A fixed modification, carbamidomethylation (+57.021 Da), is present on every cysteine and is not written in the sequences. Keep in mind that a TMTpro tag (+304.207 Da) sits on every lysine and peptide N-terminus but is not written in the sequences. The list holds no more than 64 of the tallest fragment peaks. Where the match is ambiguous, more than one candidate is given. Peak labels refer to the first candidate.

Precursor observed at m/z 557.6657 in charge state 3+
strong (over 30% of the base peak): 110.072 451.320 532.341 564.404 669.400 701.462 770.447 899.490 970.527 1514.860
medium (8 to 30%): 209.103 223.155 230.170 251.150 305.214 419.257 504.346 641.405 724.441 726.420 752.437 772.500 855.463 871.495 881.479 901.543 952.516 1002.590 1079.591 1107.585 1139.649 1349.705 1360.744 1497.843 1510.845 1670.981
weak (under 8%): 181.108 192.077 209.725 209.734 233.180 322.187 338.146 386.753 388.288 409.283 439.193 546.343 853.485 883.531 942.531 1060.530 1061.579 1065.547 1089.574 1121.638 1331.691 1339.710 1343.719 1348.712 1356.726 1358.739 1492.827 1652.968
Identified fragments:
- y1, 451.320
- y2, 564.404
- y3, 701.462
- y4, 772.500
- y4^2+, 386.753
- y5, 901.543
- y6, 1002.590
- y7, 1139.649
- b1, 419.257
- b2, 532.341
- b3, 669.400
- b4, 770.447
- b5, 899.490
- b6, 970.527
- b7, 1107.585
- y5-H2O, 883.531
- y7-H2O, 1121.638
- b4-H2O, 752.437
- b5-H2O, 881.479
- b6-H2O, 952.516
- b7-H2O, 1089.574
- a2, 504.346
- a3, 641.405
- a5, 871.495
- a6, 942.531
- a7, 1079.591
- p, 1670.981
- int. AH-CO, 181.108
- int. AH, 209.103
- int. LH-CO, 223.155
- int. LH, 251.150
- int. AHL, 322.187
- int. EAH, 338.146
- int. HTEA, 439.193
- immonium H, 110.072
- tag ion, 305.214
Putative peptide: NLHTEAHLK
Assignment confidence: 99%
Other candidates: n/a
Modified residues: only the fixed ones | Molecular formula: C62[13C]14H125N17[15N]4O20 | Calculated mass: 1669.9761 Da | Error: -0.5 ppm | Matched intensity: 81% | Backbone bonds with an ion: 8 of 8 | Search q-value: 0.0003 | Protein match: Titin (TTN, A0A9F5I8Y1) | Position in protein: 10941-10949 | Observed mass: 1669.975 Da

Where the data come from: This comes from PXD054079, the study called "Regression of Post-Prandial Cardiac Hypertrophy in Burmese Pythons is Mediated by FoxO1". The sample under study is from Python bivittatus. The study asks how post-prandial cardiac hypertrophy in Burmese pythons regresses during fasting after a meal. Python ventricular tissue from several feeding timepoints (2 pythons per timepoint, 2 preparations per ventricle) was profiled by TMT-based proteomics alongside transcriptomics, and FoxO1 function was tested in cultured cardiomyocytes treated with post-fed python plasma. Sample details: material: heart ventricle tissue; mixed: pooled feeding timepoints (TMT multiplex). Digestion was done with trypsin. MS/MS acquired on Q Exactive HF-X. Fragment m/z values are singly charged equivalents where a charge could be assigned, and as recorded otherwise.